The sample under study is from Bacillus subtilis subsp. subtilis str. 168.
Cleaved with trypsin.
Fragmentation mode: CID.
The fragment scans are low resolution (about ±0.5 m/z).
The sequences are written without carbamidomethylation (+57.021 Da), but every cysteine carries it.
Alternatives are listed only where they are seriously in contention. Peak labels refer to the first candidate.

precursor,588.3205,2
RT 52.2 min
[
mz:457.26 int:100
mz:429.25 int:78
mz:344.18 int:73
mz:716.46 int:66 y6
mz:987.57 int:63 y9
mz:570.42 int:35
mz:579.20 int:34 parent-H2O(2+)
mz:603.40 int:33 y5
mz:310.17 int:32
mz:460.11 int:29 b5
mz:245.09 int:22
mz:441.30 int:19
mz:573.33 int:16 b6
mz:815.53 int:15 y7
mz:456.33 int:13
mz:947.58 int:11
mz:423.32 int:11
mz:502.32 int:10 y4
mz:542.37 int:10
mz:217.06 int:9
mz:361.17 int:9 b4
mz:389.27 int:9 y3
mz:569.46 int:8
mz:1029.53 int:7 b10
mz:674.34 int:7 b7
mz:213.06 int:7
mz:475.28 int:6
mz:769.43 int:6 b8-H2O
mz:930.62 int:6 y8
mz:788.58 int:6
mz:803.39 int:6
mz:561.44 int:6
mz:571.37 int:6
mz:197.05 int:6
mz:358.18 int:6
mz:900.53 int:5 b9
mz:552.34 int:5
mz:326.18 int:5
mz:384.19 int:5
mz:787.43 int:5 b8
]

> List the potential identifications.
#1 GMGDVLTLIEK (0.99)

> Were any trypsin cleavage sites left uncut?
It has none.

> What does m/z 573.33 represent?
m/z 573.33, ion b6, the first 6 residues (GMGDVL), charge 1+.

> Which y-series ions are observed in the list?
y3, y4, y5, y6, y7, y8 and y9.